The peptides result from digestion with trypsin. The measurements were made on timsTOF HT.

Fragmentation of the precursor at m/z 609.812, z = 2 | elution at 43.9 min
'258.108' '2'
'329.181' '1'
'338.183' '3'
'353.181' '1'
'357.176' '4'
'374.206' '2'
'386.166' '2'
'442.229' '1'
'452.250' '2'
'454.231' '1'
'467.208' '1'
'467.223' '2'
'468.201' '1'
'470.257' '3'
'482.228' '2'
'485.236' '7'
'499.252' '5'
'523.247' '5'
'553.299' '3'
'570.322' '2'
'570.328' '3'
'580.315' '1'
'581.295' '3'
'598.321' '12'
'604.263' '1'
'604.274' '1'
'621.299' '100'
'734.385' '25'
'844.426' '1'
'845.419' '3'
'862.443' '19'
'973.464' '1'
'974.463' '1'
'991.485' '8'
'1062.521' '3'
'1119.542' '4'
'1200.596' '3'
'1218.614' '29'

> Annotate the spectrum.
621.299 y(5), 1218.614 prec, 734.385 y(6), 862.443 y(7), 598.321 b(6), 991.485 y(8), 485.236 b(5), 523.247 y(9)-NH3^2+, 1119.542 y(10), 357.176 b(4), 1062.521 y(9), 845.419 y(7)-NH3, 581.295 b(6)-NH3, 338.183 y(2), 467.223 y(3), 386.166 internal GAEQ, 570.322 a(6), 258.108 internal EQ, 974.463 y(8)-NH3, 604.274 y(5)-NH3, 844.426 y(7)-H2O, 442.229 internal AEQL, 329.181 a(4), 973.464 y(8)-H2O, 580.315 b(6)-H2O

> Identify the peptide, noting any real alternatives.
VGAEQLPGEYR
Reliability: confident, 99%

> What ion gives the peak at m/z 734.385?
Peak m/z 734.385 -> y(6): the last 6 residues (LPGEYR), charge 1+.

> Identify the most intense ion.
Assignment for m/z 621.299: y(5), i.e. the last 5 residues (PGEYR), charge 1+.

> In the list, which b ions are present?
b4, b5 and b6.